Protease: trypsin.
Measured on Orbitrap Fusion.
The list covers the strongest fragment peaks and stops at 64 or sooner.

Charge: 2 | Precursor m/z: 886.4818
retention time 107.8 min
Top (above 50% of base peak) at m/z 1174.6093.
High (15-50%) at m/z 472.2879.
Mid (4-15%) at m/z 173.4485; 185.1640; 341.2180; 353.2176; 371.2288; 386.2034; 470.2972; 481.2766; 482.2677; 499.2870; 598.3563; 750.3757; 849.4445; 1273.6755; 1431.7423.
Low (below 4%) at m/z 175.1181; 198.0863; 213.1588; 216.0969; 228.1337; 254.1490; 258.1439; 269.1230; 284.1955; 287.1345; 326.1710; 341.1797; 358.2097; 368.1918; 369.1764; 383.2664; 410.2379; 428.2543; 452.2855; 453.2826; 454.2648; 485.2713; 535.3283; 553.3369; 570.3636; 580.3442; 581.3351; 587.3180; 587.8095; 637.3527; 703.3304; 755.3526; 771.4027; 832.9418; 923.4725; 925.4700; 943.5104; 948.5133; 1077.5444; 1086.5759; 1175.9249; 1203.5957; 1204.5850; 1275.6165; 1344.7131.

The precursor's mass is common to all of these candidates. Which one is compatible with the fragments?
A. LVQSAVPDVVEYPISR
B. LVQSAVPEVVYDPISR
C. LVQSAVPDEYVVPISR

Which one? B, LVQSAVPEVVYDPISR.

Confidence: near certain
Fragment assignments:
175.1181,y1
472.2879,y4
587.3180,y5
750.3757,y6
849.4445,y7
948.5133,y8
1077.5444,y9
1174.6093,y10
587.8095,y10^2
1273.6755,y11
1344.7131,y12
1431.7423,y13
213.1588,b2
341.2180,b3
428.2543,b4
499.2870,b5
598.3563,b6
358.2097,y3-NH3
771.4027,y14-H2O^2
410.2379,b4-H2O
481.2766,b5-H2O
580.3442,b6-H2O
581.3351,b6-NH3
185.1640,a2
570.3636,a6
198.0863,internal QS-H2O
216.0969,internal QS
228.1337,internal VQ
258.1439,internal SAV
269.1230,internal QSA-H2O
287.1345,internal QSA
326.1710,internal VPE
386.2034,internal VQSA
703.3304,internal PEVVYD